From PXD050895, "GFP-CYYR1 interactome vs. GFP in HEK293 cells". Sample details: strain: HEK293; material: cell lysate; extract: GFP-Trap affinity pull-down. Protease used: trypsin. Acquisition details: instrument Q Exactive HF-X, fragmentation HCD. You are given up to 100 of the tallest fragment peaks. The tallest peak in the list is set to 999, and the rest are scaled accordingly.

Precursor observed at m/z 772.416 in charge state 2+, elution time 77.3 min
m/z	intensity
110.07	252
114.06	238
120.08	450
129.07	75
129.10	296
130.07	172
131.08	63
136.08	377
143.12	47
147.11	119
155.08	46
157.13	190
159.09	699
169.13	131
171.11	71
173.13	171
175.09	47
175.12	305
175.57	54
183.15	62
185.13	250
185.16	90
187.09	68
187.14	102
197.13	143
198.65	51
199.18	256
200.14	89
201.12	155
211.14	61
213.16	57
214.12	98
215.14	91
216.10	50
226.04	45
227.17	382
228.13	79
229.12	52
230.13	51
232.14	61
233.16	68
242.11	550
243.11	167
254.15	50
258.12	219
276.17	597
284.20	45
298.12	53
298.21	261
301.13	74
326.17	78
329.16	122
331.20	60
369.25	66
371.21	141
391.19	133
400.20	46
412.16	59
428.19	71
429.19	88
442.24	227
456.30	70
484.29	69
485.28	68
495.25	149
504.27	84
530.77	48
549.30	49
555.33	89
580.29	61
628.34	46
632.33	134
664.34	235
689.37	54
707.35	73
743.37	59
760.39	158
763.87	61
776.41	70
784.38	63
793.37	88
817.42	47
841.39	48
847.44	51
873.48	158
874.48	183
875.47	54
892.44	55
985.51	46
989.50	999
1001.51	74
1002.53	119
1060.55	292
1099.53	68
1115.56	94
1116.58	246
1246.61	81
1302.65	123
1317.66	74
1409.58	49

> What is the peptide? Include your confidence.
ILAWAPVEPSFSAR - 99%

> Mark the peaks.
989.50 → y9
159.09 → W immonium
120.08 → F immonium
227.17 → b2
175.12 → y1
1060.55 → y10
298.21 → b3
199.18 → a2
664.34 → y6
442.24 → int LAWA
495.25 → y9^2
371.21 → int LAW
329.16 → int AWA
555.33 → b5
1246.61 → y11
326.17 → int PVE
1317.66 → y12
707.35 → y13-17^2
456.30 → a4
484.29 → b4
892.44 → y8
530.77 → y10^2

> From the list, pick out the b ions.
b2, b3, b4 and b5.

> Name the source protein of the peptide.
tRNA pseudouridine(38/39) synthase (PUS3, Q9BZE2), residues 174 to 187.

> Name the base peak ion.
m/z 989.50, ion y9, the last 9 residues (PVEPSFSAR), charge 1+.